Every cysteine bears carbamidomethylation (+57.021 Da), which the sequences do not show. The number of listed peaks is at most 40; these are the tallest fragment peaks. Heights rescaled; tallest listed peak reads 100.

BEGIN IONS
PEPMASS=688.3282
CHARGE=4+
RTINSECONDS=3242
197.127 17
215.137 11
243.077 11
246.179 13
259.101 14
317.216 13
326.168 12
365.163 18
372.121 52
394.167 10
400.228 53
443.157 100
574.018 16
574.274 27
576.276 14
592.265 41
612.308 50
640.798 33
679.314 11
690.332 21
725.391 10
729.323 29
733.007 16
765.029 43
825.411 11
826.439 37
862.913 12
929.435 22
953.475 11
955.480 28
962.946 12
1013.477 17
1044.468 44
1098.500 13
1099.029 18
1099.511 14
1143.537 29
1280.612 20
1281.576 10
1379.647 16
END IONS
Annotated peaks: b2-H2O = 197.127, b2 = 215.137, internal-NSG = 259.101, b3-H2O = 326.168, y7(2+) = 365.163, y6 = 592.265, y12(2+) = 640.798, y13(2+) = 690.332, y7 = 729.323, y23(3+) = 765.029, y16-NH3(2+) = 825.411, y9 = 929.435, y19(2+) = 962.946, y10 = 1044.468, y22(2+) = 1098.500, b22-H2O(2+) = 1099.511, y11 = 1143.537, y12 = 1280.612, y13 = 1379.647
Matches:
#1 ITENPPSSNSGSSIVHVDSIHGSGSER, 0.90
Mods: none
Theoretical neutral mass: 2749.2903 Da
Precursor mass error: -2.4 ppm
Explained intensity: 44%
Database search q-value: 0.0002
Protein match: Golgin subfamily A member 5 (MEDL_7159, A0A8S3Q686)
Residues: 172-198
Species: Mytilus edulis
Precursor neutral mass: 2749.284 Da

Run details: Species: Mytilus edulis. Sample details: material: digestive gland mitochondria; extract: phosphoprotein enrichment; treatment: hypoxia-reoxygenation (10 min anoxia, 15 min reoxygenation). Protease: trypsin. Spectra were acquired on Q Exactive.